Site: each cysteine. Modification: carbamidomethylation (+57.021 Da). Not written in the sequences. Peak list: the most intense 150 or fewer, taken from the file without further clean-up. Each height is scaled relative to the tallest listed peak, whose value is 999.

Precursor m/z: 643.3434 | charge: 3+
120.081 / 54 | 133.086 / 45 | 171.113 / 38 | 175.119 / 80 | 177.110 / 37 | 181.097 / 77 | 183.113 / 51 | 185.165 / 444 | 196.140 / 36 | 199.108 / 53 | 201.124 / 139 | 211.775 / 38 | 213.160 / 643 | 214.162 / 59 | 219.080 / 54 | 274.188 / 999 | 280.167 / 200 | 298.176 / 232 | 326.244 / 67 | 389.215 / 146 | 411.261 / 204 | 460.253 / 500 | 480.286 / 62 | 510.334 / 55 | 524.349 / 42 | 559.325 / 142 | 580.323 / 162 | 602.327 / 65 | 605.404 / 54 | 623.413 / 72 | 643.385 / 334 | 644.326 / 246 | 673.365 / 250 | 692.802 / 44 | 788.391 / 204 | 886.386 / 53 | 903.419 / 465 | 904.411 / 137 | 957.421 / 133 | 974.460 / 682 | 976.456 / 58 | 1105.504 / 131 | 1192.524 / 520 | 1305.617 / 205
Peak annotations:
y1: 175.119
y2: 274.188
y3: 389.215
y4: 460.253
y5: 559.325
y5++: 280.167
y6: 673.365
y7: 788.391
y8: 903.419
y9: 974.460
y10: 1105.504
y11: 1192.524
y12: 1305.617
b2: 213.160
b3: 326.244
b5: 524.349
b6: 623.413
y8-NH3: 886.386
y9-NH3: 957.421
b6-H2O: 605.404
a2: 185.165
int VA: 171.113
int PT-H2O: 181.097
int TV-H2O: 183.113
int PT: 199.108
int TV: 201.124
int SM: 219.080
int PTV: 298.176
int LPTV: 411.261
b2 isotope: 214.162
Candidate peptides:
- VLLPTVLSMADDNVAN[Deamidated]VR, 0.99
Monoisotopic mass: 1927.0085 Da; Precursor neutral mass: 1927.008 Da

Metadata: The study's record names Spodoptera frugiperda and Trichoplusia ni. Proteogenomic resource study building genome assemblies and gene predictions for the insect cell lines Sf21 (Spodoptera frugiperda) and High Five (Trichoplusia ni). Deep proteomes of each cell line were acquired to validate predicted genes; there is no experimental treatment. Proteolytic enzyme: trypsin. The peak lists were processed by MaxQuant, which moves fragments of known charge to their 1+ m/z.